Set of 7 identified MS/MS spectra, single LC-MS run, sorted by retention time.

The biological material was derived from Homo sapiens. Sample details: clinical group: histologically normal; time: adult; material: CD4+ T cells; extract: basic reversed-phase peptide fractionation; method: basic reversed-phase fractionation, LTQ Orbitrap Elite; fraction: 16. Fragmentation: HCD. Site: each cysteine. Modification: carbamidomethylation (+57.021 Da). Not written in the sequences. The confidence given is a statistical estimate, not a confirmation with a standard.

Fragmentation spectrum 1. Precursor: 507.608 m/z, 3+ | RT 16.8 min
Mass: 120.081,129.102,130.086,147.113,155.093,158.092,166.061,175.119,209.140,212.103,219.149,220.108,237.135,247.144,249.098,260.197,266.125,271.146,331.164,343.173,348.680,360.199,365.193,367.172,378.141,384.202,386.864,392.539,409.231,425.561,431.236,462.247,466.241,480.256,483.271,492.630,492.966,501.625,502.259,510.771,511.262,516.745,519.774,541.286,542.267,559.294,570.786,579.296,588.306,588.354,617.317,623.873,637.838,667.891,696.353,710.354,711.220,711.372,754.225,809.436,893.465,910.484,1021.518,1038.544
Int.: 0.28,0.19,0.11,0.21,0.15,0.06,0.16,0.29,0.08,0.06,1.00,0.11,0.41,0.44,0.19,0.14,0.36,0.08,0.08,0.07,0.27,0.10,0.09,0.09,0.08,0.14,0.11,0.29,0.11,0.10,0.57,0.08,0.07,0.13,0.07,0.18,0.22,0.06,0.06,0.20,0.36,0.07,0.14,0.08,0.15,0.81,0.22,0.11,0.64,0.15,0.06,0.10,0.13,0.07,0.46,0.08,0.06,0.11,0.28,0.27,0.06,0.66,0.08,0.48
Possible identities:
- VFVHQTLHQANAR | very strong, 99%
Modified residues: none | Bonds covered: 11 of 12 | Protein match: Cytoplasmic dynein 1 heavy chain 1 (DYNC1H1, Q14204) | Residues the ladder does not order: N11-A12
Assigned peaks: a2 (219.149) | y5 (559.294) | y8 (910.484) | y10^2 (588.306) | y4 (431.236) | y9 (1038.544) | y6 (696.353) | b2 (247.144) | internal-VH (237.135) | internal-HQ (266.125) | y9-NH3^2 (511.262) | y10^3 (392.539) | y1 (175.119) | F immonium (120.081) | y7 (809.436) | y6^2 (348.680) | y9-H2O^2 (510.771) | y5-NH3 (542.267) | internal-FVH (384.202) | y9^2 (519.774) | y11^2 (637.838) | internal-HQTL (480.256) | y10-H2O^2 (579.296) | y12^2 (711.372) | y3 (360.199) | y11^3 (425.561) | internal-VHQ (365.193) | internal-HQT (367.172) | y9-NH3 (1021.518) | internal-VH-CO (209.140) | internal-VHQT (466.241) | b4 (483.271) | y3-NH3 (343.173) | y1-NH3 (158.092) | y8-NH3 (893.465)

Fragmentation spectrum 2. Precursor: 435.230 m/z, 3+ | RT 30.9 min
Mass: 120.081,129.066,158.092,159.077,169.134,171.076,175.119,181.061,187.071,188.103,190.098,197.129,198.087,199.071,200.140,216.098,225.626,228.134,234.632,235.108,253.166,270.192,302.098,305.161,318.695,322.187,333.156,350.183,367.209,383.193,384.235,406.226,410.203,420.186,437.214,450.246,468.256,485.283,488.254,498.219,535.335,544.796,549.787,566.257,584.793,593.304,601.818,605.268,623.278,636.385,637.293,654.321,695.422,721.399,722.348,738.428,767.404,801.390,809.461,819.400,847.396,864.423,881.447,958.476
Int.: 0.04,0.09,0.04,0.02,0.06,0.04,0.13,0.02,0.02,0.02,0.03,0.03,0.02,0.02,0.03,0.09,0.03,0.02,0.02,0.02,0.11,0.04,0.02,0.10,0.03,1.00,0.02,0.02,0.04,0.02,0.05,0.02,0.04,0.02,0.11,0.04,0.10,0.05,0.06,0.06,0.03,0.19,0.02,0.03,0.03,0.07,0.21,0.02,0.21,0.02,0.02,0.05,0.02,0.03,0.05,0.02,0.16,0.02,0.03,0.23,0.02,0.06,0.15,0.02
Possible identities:
- TNLRPVGEDFR | very strong, 99%
Modified residues: none | Bonds covered: 10 of 10 | Protein match: CXXC motif containing zinc binding protein (CZIB, Q9NWV4) | Residues the ladder does not order: none
Assigned peaks: y2 (322.187) | y7 (819.400) | y5 (623.278) | y10^2 (601.818) | y9^2 (544.796) | y1 (175.119) | y3 (437.214) | b4-NH3 (468.256) | y2-NH3 (305.161) | b2 (216.098) | y10-NH3^2 (593.304) | internal-PV-CO (169.134) | y8^2 (488.254) | internal-PVGED (498.219) | y6 (722.348) | b4 (485.283) | internal-NLR (384.235) | internal-LR (270.192) | y1-NH3 (158.092) | F immonium (120.081) | y7^2 (410.203) | y4 (566.257) | internal-NL-CO (200.140) | internal-PV (197.129) | b7-NH3 (721.399) | a2 (188.103) | b4-NH3^2 (234.632) | y5-H2O (605.268) | y3-NH3 (420.186) | b2-NH3 (199.071) | internal-GE (187.071) | b2-H2O (198.087) | internal-PVGE (383.193) | internal-GED (302.098) | internal-NL (228.134) | y8-NH3 (958.476) | y7-H2O (801.390) | b7 (738.428) | internal-GE-CO (159.077)

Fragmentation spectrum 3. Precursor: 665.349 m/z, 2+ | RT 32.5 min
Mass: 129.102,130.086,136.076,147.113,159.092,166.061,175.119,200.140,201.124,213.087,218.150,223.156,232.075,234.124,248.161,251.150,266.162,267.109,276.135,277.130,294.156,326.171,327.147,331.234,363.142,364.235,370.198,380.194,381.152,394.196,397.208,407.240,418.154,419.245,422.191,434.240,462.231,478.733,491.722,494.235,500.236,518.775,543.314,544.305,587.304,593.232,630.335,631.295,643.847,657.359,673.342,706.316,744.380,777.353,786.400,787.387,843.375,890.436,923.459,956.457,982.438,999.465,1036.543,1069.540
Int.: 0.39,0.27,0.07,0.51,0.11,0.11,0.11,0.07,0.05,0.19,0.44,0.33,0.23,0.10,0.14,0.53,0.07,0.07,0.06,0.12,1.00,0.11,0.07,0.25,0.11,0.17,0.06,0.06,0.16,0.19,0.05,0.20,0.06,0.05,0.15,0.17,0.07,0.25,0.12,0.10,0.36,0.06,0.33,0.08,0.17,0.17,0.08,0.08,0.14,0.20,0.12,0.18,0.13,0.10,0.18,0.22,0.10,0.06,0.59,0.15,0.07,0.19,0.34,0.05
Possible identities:
- (carb)-LHLHENPDLAK | very strong, 99%
Modified residues: carbamylation on the N-terminus | Bonds covered: 9 of 10 | Protein match: Nck-associated protein 1-like (NCKAP1L, P55160) | Residues the ladder does not order: P7-D8
Assigned peaks: b2 (294.156) | y8 (923.459) | internal-HL (251.150) | y1 (147.113) | y2 (218.150) | a1 (129.102) | b8^2 (500.236) | y9 (1036.543) | y5 (543.314) | internal-HL-CO (223.156) | y1-NH3 (130.086) | y3 (331.234) | b6 (787.387) | b3 (407.240) | y6 (657.359) | b8 (999.465) | internal-PD (213.087) | b6^2 (394.196) | y7 (786.400) | y10^2 (587.304) | internal-HEN (381.152) | b5 (673.342) | b8-NH3^2 (491.722) | internal-PDL (326.171) | internal-HEN-H2O (363.142) | internal-LHEN (494.235) | b4 (544.305) | y8^2 (462.231) | a2 (266.162) | internal-HE (267.109) | y2-H2O (200.140) | b8-NH3 (982.438) | internal-LHE (380.194) | y9^2 (518.775) | y2-NH3 (201.124) | internal-PDLA (397.208)

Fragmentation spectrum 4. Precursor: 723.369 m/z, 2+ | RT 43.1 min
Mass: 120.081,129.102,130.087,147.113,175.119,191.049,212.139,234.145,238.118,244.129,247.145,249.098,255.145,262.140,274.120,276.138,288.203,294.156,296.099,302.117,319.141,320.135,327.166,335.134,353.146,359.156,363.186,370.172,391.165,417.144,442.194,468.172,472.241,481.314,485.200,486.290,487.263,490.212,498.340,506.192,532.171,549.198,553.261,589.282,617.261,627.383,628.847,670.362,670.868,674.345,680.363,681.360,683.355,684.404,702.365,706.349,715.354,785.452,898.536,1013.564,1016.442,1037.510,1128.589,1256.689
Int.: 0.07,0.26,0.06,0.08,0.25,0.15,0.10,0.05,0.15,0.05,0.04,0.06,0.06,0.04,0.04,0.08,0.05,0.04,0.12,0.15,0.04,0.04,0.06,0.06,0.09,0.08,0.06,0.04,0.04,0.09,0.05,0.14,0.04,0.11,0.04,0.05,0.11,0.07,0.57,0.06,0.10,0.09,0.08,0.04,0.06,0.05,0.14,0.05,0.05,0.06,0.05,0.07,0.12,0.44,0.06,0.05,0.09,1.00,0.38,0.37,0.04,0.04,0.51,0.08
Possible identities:
- (ac)-M(ox)KDDITGEPLIR | very strong, 99%
Modified residues: acetylation on the N-terminus and oxidation on M1 | Bonds covered: 10 of 11 | Protein match: Adenylate kinase 2, mitochondrial (AK2, P54819) | Residues the ladder does not order: P9-L10
Assigned peaks: y7 (785.452) | y4 (498.340) | y10 (1128.589) | y6 (684.404) | y8 (898.536) | y9 (1013.564) | y1 (175.119) | y11^2 (628.847) | y4-NH3 (481.314) | y11 (1256.689) | internal-KDD (359.156) | internal-KD (244.129) | y2 (288.203) | y5 (627.383) | internal-KDDI (472.241)

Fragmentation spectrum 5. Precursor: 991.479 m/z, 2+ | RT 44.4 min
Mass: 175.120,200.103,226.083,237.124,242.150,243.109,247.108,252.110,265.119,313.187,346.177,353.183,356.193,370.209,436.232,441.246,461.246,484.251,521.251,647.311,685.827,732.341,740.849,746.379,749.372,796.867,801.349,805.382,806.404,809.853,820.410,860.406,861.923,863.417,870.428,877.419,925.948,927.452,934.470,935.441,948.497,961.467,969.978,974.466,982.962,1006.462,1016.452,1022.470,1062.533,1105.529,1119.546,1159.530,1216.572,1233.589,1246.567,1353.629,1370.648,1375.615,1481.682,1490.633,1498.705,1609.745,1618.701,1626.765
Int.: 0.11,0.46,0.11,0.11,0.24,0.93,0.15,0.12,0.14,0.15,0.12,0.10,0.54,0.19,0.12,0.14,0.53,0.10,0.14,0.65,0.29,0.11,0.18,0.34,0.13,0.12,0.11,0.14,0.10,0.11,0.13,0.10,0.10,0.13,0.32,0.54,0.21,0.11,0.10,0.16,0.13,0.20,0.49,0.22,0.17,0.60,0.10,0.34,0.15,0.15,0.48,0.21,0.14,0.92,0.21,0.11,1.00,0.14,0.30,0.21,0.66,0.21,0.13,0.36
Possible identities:
- (carb)-AQLQQHNLEMVGEGTRQ | very strong, 99%
Modified residues: carbamylation on the N-terminus | Bonds covered: 11 of 16 | Protein match: Upstream stimulatory factor 2 (USF2, Q15853) | Residues the ladder does not order: A1-Q2, G12-E13, G14-Q17
Assigned peaks: y12 (1370.648) | b2 (243.109) | y11 (1233.589) | y13 (1498.705) | y6 (647.311) | y9 (1006.462) | y8 (877.419) | b3 (356.193) | y4 (461.246) | y10 (1119.546) | y14 (1626.765) | y7 (746.379) | y15^2 (870.428) | y13-NH3 (1481.682) | y12^2 (685.827) | internal-QL (242.150) | y16-NH3^2 (925.948) | y14-NH3 (1609.745) | internal-QLQ (370.209) | y13-H2O^2 (740.849) | precursor-NH3^2 (982.962) | b9 (1105.529) | y11-NH3 (1216.572) | b6 (749.372) | b7 (863.417) | internal-HN (252.110) | b2-NH3 (226.083) | b6-NH3 (732.341) | y12-NH3 (1353.629) | y15-NH3^2 (861.923) | b4 (484.251)

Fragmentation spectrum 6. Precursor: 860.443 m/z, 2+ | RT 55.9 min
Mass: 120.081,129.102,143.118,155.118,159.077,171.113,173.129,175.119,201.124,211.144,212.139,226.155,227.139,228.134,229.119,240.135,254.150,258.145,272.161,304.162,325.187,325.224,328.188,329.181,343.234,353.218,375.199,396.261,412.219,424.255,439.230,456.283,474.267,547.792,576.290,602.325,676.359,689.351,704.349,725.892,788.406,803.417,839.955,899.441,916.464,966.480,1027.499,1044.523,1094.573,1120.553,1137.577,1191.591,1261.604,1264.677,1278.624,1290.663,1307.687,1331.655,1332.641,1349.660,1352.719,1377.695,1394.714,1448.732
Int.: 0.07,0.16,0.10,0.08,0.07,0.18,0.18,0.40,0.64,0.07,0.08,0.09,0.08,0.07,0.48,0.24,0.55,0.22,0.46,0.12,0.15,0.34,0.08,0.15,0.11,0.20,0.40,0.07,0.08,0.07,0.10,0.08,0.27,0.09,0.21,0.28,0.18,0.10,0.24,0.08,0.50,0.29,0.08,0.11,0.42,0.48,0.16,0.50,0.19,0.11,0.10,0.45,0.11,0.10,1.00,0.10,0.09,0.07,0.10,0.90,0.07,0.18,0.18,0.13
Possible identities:
- LGTVASFQQWQVAER | very strong, 99%
Modified residues: none | Bonds covered: 13 of 14 | Protein match: Protein mono-ADP-ribosyltransferase PARP10 (PARP10, Q53GL7) | Residues the ladder does not order: L1-G2
Assigned peaks: y10 (1278.624) | y11 (1349.660) | internal-TV (201.124) | b3-H2O (254.150) | y8 (1044.523) | y6 (788.406) | b3 (272.161) | y9 (1191.591) | y7 (916.464) | y1 (175.119) | y3 (375.199) | y5 (602.325) | y4 (474.267) | internal-GTV-H2O (240.135) | internal-GTV (258.145) | b4-H2O (353.218) | internal-TV-CO (173.129) | b2 (171.113) | y8-NH3 (1027.499) | internal-GTVA (329.181) | y12 (1448.732) | y2 (304.162) | y10-NH3 (1261.604) | y7-NH3 (899.441) | a2 (143.118) | y11-NH3 (1332.641) | b5-H2O (424.255) | internal-GT (159.077) | F immonium (120.081) | internal-QV (228.134) | y11-H2O (1331.655)

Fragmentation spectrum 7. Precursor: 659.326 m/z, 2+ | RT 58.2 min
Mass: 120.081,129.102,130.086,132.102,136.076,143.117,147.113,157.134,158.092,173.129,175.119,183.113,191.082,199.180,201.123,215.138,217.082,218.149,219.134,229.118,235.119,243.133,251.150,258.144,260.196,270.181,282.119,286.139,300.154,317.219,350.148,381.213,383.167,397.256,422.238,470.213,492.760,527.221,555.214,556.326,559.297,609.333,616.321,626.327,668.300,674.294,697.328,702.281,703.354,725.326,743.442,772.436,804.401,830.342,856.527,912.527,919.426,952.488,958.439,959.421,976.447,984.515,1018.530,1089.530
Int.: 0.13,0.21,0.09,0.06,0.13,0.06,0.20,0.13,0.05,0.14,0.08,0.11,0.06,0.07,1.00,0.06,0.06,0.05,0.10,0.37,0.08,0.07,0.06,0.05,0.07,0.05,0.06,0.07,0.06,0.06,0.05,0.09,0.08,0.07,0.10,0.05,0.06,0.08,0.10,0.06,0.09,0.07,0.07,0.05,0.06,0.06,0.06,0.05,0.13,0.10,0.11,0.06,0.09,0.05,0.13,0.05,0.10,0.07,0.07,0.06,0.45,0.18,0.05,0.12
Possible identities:
- DIIGDTSGHFQK | very strong, 99%
Modified residues: none | Bonds covered: 9 of 11 | Protein match: Annexin A6 (ANXA6, P08133) | Residues the ladder does not order: D1-I2, F10-Q11
Assigned peaks: a2 (201.123) | y9 (976.447) | b2 (229.118) | y1-H2O (129.102) | y1 (147.113) | F immonium (120.081) | y6 (703.354) | y10 (1089.530) | y3 (422.238) | y8 (919.426) | y7 (804.401) | b4-H2O (381.213) | y1-NH3 (130.086) | y4 (559.297) | internal-TSGH (383.167) | y9-H2O (958.439) | internal-IGD (286.139) | y5 (616.321) | internal-DT (217.082) | internal-SGH (282.119) | y9-NH3 (959.421) | internal-GHFQ (470.213) | y2-NH3 (258.144)